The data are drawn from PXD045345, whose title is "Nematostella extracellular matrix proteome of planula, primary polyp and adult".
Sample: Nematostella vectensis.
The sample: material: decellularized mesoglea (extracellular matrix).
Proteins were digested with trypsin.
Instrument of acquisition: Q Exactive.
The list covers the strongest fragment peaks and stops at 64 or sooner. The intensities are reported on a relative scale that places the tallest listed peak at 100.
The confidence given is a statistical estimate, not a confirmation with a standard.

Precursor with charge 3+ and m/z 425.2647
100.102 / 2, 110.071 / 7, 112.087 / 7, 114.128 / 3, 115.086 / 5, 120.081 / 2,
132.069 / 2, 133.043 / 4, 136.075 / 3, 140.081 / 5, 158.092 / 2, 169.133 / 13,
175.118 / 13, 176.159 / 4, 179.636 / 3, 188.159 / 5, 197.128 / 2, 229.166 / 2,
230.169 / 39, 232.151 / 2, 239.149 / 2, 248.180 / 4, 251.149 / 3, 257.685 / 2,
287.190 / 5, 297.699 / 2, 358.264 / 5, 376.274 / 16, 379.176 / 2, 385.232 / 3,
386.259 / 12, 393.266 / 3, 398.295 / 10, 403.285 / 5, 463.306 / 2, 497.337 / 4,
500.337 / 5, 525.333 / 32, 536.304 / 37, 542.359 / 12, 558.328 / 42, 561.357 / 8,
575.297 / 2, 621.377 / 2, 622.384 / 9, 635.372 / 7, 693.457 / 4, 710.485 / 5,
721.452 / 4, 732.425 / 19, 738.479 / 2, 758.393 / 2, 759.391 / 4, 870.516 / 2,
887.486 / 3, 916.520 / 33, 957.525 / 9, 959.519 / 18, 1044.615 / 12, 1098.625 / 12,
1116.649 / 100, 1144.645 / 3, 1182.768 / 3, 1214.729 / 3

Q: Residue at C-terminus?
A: Lysine, written K.

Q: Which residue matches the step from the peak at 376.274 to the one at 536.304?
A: Measured gap 160.030 versus residue mass 160.031: a match to cysteine (C) with carbamidomethylation.

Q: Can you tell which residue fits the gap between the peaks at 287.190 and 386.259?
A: The spacing comes out at 99.069. That corresponds to valine (V), residue mass 99.068.

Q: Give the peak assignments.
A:
- 376.274: y1
- 536.304: y2
- 635.372: y3
- 732.425: y4
- 287.190: b1
- 386.259: b2
- 542.359: b3
- 738.479: b5
- 525.333: b3-NH3
- 622.384: b4-NH3
- 721.452: b5-NH3
- 358.264: a2
- 710.485: a5
- 112.087: immonium R-NH3
- 133.043: immonium C(cam)
- 230.169: whole tag

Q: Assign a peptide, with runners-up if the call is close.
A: [TMT6plex]-GVRPVC[Carbamidomethyl]K[TMT6plex]
Match confidence: very strong, 99%